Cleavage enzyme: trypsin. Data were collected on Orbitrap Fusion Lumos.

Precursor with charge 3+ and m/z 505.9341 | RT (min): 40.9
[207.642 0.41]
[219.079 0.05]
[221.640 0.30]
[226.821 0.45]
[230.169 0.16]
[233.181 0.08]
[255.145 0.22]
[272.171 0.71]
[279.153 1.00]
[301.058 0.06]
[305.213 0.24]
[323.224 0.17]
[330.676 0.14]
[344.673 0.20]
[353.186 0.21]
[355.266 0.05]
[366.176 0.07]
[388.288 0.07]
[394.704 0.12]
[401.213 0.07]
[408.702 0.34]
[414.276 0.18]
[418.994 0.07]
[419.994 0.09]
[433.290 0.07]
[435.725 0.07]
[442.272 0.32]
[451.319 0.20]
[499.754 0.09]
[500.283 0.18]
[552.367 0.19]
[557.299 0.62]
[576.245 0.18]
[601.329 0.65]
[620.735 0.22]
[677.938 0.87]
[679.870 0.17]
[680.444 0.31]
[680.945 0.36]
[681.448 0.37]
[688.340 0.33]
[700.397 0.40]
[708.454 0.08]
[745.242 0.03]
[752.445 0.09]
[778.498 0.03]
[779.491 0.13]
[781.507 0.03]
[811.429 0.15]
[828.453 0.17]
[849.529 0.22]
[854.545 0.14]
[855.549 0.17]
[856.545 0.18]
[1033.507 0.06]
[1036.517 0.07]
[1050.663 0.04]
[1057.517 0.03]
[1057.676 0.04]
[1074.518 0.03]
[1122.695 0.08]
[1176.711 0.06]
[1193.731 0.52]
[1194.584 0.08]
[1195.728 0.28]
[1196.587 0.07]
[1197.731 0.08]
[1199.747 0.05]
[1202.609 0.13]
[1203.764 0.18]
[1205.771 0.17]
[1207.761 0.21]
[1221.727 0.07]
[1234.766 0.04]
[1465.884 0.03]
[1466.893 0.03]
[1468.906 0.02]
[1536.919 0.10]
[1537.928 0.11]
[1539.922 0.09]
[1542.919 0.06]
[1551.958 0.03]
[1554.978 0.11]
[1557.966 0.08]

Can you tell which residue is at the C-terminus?
It is arginine (R).

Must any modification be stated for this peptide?
Yes. Modification list: a TMTpro tag on the N-terminus.

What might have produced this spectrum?
  (tmtpro)-HDMQVTVEPR	0.99

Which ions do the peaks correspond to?
b1 2+ (221.640) | y2-NH3 (255.145) | y2 (272.171) | b2 2+ (279.153) | whole tag (305.213) | b3 2+ (344.673) | y3 (401.213) | b4 2+ (408.702) | a1 (414.276) | b1 (442.272) | b6-H2O 2+ (499.754) | y4 (500.283) | b2 (557.299) | y5 (601.329) | b3 (688.340) | y6 (700.397) | y7-NH3 (811.429) | y7 (828.453) | y9 (1074.518)